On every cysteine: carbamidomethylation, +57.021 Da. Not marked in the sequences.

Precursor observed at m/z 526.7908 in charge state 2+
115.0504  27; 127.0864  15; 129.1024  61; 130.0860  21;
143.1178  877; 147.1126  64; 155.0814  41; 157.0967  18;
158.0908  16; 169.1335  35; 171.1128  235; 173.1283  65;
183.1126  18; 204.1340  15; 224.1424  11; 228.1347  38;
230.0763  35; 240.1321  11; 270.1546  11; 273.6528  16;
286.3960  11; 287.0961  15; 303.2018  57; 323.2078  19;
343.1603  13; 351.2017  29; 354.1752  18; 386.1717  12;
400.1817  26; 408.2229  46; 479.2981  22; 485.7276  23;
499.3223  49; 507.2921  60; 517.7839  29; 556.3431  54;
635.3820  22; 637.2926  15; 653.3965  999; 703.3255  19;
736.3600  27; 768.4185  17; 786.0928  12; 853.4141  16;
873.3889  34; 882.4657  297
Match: GLGGDPGPVGVK
Confidence: almost certain, 99%
Next best: -
Modified residues: none
Elemental formula: C46H77N13O15
Explained intensity: 87%
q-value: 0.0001
Protein match: Collagen alpha-2(I) chain isoform X1 (col1a2, Q6IQX2)
Residues the ladder does not order: G1-L2, P8-V9, G10-V11
Peaks accounted for:
y1	147.1126
y3	303.2018
y5	499.3223
y6	556.3431
y7	653.3965
y8	768.4185
y10	882.4657
b2	171.1128
b3	228.1347
b5	400.1817
y1-H2O	129.1024
y1-NH3	130.0860
a2	143.1178
prec-H2O^2+	517.7839
internal GG	115.0504
internal PG-CO	127.0864
internal PG	155.0814
internal VG	157.0967
internal GGD	230.0763
internal LGGD	343.1603
internal PGPV	351.2017
internal PGPVG	408.2229
internal PGPVGV	507.2921

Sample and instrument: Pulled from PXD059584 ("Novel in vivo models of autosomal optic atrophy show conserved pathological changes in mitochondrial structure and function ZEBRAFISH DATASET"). Biological source: Danio rerio. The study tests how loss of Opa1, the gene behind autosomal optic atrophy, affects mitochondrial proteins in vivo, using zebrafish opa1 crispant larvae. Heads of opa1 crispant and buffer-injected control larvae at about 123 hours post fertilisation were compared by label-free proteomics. Sample details: material: larval heads. Digestion of the proteins employed trypsin. Data acquired on Q Exactive. Fragment peaks have been charge-reduced to 1+ wherever their charge could be determined.